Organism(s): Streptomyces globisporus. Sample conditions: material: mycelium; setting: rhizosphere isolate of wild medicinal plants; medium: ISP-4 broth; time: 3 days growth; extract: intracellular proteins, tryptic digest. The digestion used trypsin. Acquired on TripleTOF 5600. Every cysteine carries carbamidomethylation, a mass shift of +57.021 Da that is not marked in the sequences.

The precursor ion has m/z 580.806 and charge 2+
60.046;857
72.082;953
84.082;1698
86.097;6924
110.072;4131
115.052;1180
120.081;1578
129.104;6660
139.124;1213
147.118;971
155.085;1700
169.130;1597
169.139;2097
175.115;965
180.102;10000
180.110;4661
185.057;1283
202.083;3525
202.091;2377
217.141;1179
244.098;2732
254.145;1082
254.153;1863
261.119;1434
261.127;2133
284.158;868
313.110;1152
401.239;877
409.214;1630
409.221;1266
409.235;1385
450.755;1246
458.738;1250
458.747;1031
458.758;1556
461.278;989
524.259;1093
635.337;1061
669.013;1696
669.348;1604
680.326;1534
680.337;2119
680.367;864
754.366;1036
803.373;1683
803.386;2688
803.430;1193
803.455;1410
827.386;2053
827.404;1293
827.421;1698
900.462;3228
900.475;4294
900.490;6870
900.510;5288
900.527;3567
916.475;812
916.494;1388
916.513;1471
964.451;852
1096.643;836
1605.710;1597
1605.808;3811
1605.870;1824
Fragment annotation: y4 (461.278), y7 +GVW (803.430), y8 +P (900.490), y8^2 (450.755), y9^2 +M(ox) (524.259), b2 +LM(ox) (261.127), imm V (72.082), imm K-17 (84.082), imm L/I (86.097)
Proposed peptide: LM(ox)PGVWSNLK
Assignment confidence: 90%
PTMs: oxidation on M2 | Formula: C53H85N13O14S | Calculated mass: 1159.6060 Da | Share of listed intensity explained: 17% | Bond coverage: 4 of 9 | Observed mass: 1159.597 Da